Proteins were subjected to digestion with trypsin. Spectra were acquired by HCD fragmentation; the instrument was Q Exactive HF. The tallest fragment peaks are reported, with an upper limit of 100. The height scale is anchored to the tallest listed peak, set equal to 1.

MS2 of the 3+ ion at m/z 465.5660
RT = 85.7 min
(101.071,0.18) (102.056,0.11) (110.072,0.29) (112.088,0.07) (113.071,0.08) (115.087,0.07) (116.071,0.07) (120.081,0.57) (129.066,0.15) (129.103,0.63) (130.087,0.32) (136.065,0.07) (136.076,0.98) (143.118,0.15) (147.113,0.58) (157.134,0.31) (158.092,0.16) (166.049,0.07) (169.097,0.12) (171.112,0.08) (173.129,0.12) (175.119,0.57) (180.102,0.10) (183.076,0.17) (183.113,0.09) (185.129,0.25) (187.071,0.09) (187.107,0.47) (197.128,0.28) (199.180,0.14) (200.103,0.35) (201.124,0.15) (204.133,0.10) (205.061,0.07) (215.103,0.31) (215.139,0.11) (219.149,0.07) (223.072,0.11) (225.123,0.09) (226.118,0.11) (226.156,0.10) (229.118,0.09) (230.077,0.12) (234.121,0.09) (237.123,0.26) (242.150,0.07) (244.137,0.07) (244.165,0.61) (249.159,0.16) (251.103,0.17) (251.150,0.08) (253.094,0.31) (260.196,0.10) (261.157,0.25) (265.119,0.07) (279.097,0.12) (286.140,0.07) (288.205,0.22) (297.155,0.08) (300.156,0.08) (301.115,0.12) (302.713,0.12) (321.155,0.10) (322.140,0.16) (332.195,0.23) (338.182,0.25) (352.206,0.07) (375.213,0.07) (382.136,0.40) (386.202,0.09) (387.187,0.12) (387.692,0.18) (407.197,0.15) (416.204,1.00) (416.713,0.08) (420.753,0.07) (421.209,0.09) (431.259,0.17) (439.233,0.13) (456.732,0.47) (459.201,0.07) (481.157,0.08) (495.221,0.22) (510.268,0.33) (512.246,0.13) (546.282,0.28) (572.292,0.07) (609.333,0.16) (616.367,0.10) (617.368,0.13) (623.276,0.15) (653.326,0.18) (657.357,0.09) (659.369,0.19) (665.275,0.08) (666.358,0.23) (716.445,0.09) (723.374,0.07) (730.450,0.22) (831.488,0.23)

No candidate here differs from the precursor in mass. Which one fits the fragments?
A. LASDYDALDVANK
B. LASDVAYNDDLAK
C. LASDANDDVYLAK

A
b and y ions that find a matching peak: 9 for A, 3 for B and 3 for C.

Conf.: secure, 99%
What each peak is:
129.103 y1-H2O
130.087 y1-NH3
136.076 immonium Y
147.113 y1
157.134 a2
185.129 b2
244.165 a3
261.157 y2
286.140 DVA internal
300.156 DAL internal
332.195 y3
387.187 b4
431.259 y4
481.157 SDYD internal
546.282 y5
659.369 y6
665.275 b6
Probably co-isolated: DHELQIADNIPK/3 at m/z 464.91, with b2 253.094, b3 382.136, b4 495.221, b5 623.276, y6 657.357